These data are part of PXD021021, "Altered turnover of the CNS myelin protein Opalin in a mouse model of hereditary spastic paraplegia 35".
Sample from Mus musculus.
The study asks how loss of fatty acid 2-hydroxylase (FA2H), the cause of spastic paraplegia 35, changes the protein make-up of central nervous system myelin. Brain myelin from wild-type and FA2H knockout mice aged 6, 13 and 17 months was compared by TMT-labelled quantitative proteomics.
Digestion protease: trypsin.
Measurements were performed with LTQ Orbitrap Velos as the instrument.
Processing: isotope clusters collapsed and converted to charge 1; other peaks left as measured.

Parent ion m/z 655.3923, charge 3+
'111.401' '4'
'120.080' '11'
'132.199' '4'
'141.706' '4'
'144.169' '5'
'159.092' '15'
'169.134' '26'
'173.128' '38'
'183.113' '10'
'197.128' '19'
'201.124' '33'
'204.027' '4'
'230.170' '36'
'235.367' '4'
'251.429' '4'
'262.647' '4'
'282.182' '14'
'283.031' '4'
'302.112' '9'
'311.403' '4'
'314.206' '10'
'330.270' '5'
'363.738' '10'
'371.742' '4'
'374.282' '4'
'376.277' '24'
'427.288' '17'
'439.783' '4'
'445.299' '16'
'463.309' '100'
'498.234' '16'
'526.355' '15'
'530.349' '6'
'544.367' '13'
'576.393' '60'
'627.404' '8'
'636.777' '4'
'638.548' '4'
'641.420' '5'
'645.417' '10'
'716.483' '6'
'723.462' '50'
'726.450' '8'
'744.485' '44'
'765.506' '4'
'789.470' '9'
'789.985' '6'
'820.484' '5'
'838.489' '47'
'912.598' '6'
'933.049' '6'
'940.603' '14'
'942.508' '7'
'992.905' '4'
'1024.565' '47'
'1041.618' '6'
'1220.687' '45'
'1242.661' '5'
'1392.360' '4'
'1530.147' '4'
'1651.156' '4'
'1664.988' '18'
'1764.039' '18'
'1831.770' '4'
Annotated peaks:
376.277,y1
463.309,y2
576.393,y3
723.462,y4
838.489,y5
1024.565,y6
1220.687,y8
789.470,y9^2
1664.988,y10
1764.039,y11
933.049,y12^2
201.124,b2
744.485,b5
940.603,b7
445.299,y2-H2O
820.484,y5-H2O
183.113,b2-H2O
282.182,b3-H2O
363.738,b5-H2O^2
173.128,a2
169.134,internal-PV-CO
197.128,internal-PV
302.112,internal-WD
498.234,internal-PVWD
526.355,internal-VSK(+229.16)-H2O
544.367,internal-VSK(+229.16)
641.420,internal-VSK(+229.16)P
645.417,internal-TVSK(+229.16)
120.080,Imm-F
159.092,Imm-W
230.170,intact tag
Best hit: VTVSK(+229.16)PVWDFLSK(+229.16) (0.99)
Chemical formula: C88[13C]8H152N18[15N]2O23
Theoretical neutral mass: 1963.1548 Da
Precursor error: +0.1 ppm
Share of listed intensity explained: 82%
Bonds covered: 11 of 12
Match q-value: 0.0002
From protein: Probable E3 ubiquitin-protein ligase DTX3 (Dtx3, Q80V91)
Residues: 19-31
Taxon: Mus musculus
Stretches of unproven order: P6-V7